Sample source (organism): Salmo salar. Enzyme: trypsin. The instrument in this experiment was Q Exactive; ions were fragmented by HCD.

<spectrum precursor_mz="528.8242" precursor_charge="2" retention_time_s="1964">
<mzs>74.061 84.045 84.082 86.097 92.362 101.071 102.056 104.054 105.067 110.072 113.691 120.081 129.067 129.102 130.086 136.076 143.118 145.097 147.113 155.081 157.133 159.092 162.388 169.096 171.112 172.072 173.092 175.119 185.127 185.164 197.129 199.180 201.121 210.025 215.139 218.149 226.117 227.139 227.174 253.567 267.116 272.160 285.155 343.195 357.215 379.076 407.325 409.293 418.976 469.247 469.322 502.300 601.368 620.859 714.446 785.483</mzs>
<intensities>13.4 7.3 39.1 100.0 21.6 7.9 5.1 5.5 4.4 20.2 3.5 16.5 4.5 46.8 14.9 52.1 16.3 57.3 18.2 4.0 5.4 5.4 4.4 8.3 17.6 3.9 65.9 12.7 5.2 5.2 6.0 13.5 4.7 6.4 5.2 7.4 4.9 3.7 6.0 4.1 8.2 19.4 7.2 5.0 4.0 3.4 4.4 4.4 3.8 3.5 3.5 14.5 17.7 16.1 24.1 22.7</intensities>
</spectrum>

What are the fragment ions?
147.113	y1
218.149	y2
502.300	y5
601.368	y6
714.446	y7
785.483	y8
173.092	b2
272.160	b3
343.195	b4
129.102	y1-H2O
130.086	y1-NH3
201.121	y2-NH3
155.081	b2-H2O
74.061	a1
145.097	a2
143.118	int. AV-CO
157.133	int. AL-CO
171.112	int. AV
172.072	int. GN
185.127	int. AL
285.155	int. GNL
84.082	K-NH3 immonium
86.097	L/I immonium

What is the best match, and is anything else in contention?
TAVALVGNLAK, probability 0.99

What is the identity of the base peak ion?
The ion L/I immonium gives the peak at m/z 86.097; it corresponds to the immonium ion of leucine or isoleucine.

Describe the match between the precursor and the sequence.
m/z (calc) = 528.8242; error = 0.0 ppm.

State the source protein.
Plakophilin-1 (LOC106566027, A0A1S3LFK0), residues 625 to 635.

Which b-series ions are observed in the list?
b2, b3 and b4.